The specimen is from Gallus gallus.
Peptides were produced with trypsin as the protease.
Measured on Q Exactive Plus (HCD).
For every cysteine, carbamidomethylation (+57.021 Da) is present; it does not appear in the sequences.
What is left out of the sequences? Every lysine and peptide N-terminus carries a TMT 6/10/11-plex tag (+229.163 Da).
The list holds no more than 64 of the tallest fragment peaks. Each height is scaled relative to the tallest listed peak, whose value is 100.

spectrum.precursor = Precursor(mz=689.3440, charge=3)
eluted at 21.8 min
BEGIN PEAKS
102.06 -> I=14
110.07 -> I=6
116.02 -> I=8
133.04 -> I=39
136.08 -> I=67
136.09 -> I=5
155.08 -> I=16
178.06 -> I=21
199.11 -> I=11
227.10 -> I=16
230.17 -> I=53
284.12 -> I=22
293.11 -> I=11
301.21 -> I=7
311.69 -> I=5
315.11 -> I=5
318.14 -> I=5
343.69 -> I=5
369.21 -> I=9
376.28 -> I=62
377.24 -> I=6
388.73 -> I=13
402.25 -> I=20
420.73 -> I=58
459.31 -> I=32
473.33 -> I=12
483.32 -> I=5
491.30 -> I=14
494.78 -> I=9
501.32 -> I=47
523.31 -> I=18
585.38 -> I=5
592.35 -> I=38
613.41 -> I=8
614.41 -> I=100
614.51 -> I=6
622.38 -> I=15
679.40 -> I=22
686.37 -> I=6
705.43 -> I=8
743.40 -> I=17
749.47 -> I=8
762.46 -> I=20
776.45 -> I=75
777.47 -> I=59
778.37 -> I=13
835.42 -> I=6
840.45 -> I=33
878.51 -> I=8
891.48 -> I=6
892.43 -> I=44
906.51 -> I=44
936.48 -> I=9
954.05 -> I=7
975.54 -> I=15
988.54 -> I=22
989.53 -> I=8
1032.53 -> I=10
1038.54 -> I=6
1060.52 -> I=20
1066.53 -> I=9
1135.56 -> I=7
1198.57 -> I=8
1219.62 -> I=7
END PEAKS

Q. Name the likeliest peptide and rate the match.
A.
1) ATVLYECCPGYM[+15.9949]K, 99%

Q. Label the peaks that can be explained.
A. b4 614.41, y5-CH4SO 776.45, Y immonium 136.08, y1 376.28, b5 777.47, y5^2+ 420.73, intact tag 230.17, b3 501.32, b6 906.51, C(cam) immonium 133.04, y5 840.45, y2-CH4SO 459.31, y4-CH4SO 679.40, b2 402.25, y2 523.31, y4 743.40, internal-PG 155.08, y3-CH4SO 622.38, E immonium 102.06, y5-CH4SO^2+ 388.73, a3 473.33, internal-YE 293.11, b7 1066.53, y6-CH4SO 936.48, a5 749.47, a6 878.51, b1 301.21, a7 1038.54, y3 686.37, y3^2+ 343.69, y3-CH4SO^2+ 311.69, internal-PGY 318.14, b3-H2O 483.32, internal-CPG 315.11

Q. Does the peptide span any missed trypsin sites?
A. None were missed.

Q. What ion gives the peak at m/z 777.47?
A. The ion at m/z 777.47 is b5, corresponding to the first 5 residues (ATVLY), charge 1+.

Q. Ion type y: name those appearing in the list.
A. y1, y2, y3, y4 and y5.